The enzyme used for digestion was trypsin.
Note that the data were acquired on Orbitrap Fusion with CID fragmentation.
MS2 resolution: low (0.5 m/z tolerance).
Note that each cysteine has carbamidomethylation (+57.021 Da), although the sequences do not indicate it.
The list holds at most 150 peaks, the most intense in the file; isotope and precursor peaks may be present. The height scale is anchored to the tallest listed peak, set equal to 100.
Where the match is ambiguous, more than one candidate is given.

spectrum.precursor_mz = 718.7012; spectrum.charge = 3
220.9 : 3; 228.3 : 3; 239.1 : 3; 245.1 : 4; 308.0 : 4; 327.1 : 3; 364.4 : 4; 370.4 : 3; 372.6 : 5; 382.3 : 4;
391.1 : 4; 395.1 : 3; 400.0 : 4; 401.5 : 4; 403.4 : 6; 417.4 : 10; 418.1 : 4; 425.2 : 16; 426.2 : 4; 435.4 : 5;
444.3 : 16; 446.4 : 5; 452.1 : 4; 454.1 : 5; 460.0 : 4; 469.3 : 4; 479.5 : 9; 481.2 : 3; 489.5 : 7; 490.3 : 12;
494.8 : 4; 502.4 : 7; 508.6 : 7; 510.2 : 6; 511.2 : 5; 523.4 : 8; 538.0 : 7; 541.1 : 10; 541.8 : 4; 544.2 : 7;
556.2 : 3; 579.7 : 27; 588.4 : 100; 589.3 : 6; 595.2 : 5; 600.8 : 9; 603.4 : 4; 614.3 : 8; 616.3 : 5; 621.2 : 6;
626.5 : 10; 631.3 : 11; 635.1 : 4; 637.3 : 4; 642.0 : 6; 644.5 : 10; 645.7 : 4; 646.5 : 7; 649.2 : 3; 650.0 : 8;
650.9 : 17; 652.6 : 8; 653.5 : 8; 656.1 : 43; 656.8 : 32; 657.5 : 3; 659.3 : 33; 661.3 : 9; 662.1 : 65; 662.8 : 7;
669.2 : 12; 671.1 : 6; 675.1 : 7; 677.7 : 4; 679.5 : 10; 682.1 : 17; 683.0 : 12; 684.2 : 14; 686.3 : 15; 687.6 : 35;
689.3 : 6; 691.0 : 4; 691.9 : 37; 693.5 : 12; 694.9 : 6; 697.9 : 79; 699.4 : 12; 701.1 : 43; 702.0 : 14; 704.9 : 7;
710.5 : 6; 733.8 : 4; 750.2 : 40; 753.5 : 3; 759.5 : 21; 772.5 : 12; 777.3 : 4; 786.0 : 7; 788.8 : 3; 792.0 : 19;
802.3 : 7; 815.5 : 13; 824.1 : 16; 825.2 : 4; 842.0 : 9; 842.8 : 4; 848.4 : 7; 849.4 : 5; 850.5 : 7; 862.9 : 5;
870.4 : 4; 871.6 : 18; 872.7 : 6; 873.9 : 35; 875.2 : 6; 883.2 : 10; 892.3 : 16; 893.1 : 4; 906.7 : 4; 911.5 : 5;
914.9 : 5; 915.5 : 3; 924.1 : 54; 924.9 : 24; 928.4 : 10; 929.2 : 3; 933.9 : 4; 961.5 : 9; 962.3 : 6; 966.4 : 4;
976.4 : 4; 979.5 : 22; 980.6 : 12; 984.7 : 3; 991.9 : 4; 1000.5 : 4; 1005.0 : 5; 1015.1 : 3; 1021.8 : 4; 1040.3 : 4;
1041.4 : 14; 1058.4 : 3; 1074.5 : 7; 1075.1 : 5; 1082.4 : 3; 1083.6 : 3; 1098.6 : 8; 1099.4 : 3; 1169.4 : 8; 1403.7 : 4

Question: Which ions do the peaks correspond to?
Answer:
848.4	y7
1074.5	y9 +PE
588.4	y10++ +T
759.5	y13++ +VQD
824.1	y14++ +E
873.9	y15++ +V
924.1	y16++ +T
662.1	y17+++ +H
637.3	b6
979.5	b9 +VQD
541.1	b10++ +T
961.5	b9-H2O
490.3	b9++ or b5-H2O
980.6	b9 isotope

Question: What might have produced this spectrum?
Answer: IGHTVEVQDTPENRGM[+15.9949]INK (fairly confident)

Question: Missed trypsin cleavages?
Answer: The peptide has 1, after R14.